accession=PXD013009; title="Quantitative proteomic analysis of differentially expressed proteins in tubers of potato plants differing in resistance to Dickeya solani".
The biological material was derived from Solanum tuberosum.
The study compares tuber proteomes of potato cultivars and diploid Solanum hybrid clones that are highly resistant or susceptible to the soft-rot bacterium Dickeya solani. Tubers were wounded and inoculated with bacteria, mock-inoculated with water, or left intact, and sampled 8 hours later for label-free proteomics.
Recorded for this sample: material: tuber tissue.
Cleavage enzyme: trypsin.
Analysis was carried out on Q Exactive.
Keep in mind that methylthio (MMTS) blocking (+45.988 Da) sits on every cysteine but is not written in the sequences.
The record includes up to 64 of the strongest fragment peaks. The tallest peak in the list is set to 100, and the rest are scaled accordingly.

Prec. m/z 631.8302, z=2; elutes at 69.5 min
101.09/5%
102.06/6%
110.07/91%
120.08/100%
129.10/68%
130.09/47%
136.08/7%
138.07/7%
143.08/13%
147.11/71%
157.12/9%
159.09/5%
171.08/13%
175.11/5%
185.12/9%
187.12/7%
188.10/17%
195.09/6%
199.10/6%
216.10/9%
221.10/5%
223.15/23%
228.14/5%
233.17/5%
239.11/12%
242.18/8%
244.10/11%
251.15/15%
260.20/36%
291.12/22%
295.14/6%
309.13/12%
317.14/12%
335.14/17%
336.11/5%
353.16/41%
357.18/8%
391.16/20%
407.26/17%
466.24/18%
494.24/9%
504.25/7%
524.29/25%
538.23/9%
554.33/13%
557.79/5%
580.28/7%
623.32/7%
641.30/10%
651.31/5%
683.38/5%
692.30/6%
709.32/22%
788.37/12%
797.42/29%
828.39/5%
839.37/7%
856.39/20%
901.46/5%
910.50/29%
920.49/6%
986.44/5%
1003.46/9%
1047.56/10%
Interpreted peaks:
- 110.07: imm. H
- 120.08: imm. F
- 130.09: y1-NH3
- 147.11: y1
- 188.10: a2
- 216.10: b2
- 221.10: int. TH-H2O
- 228.14: int. IN
- 239.11: int. TH
- 251.15: int. HI
- 260.20: y2
- 295.14: int. FF
- 335.14: b3-H2O
- 353.16: b3
- 357.18: int. INE
- 391.16: int. NEF
- 407.26: y3
- 466.24: b4
- 494.24: int. HINE
- 504.25: int. INEF
- 524.29: y8(2+)
- 538.23: int. NEFF
- 554.33: y4
- 580.28: b5
- 623.32: precursor-NH3(2+)
- 683.38: y5
- 692.30: b6-NH3
- 709.32: b6
- 797.42: y6
- 828.39: a7
- 839.37: b7-NH3
- 856.39: b7
- 910.50: y7
- 986.44: b8-NH3
- 1003.46: b8
- 1047.56: y8
Proposed sequence: NTHINEFFLK (99%)
PTMs: none
Calculated monoisotopic mass: 1261.6455 Da
Backbone bonds with an ion: 8 of 9
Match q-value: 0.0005
Observed mass: 1261.646 Da
Order taken from the database: N1-T2